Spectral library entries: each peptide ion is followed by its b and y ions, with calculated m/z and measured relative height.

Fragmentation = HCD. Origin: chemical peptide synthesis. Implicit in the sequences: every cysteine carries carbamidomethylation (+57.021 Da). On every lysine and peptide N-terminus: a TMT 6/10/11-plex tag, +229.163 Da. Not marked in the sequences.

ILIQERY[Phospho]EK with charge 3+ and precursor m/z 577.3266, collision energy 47
343.254	89	b1
376.276	37	y1
452.728	5	y4^2+
456.338	100	b2
491.816	6	b6^2+
505.318	21	y2
517.250	2	y5^2+
569.422	34	b3
677.852	2	b8^2+
694.363	4	y8^2+
697.481	12	b4
826.524	6	b5

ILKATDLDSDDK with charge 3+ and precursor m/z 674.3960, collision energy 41
343.254	65	b1
376.276	100	y1
407.302	28	b3^2+
442.820	13	b4^2+
456.338	33	b2
491.303	58	y2
493.344	8	b5^2+
550.858	88	b6^2+
606.330	12	y3
607.400	3	b7^2+
664.913	33	b8^2+
693.362	61	y4
708.429	2	b9^2+
765.943	10	b10^2+
783.425	6	y10^2+
808.389	22	y5
813.596	10	b3
823.456	11	b11^2+
839.967	12	y11^2+
884.633	3	b4
921.473	28	y6
1036.500	11	y7
1100.708	10	b6
1137.547	11	y8
1208.584	15	y9
1328.819	4	b8

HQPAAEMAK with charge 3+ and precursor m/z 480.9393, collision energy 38
248.147	55	b2^2+
296.674	21	b3^2+
332.192	45	b4^2+
367.229	45	b1
367.711	20	b5^2+
376.276	37	y1
432.232	5	b6^2+
447.313	62	y2
495.288	100	b2
578.353	32	y3
663.378	8	b4
707.396	17	y4
734.415	8	b5
778.433	17	y5
849.470	5	y6
863.457	7	b6

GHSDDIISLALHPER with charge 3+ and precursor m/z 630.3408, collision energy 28
175.119	15	y1
269.640	16	y4^2+
304.162	5	y2
313.658	4	b4^2+
326.182	7	y5^2+
361.701	11	y6^2+
371.172	100	b5^2+
401.214	59	y3
418.243	10	y7^2+
424.251	4	b2
427.714	85	b6^2+
461.759	17	y8^2+
484.256	32	b7^2+
518.301	15	y9^2+
527.772	54	b8^2+
538.273	61	y4
584.314	13	b9^2+
619.833	51	b10^2+
626.310	6	b4
651.357	37	y5
676.375	6	b11^2+
722.394	60	y6
741.336	32	b5
744.904	21	b12^2+
835.478	23	y7
854.421	40	b6
857.952	5	b14^2+
922.510	82	y8
967.505	10	b7
1035.595	18	y9
1054.537	7	b8
1238.658	8	b10
1351.742	13	b11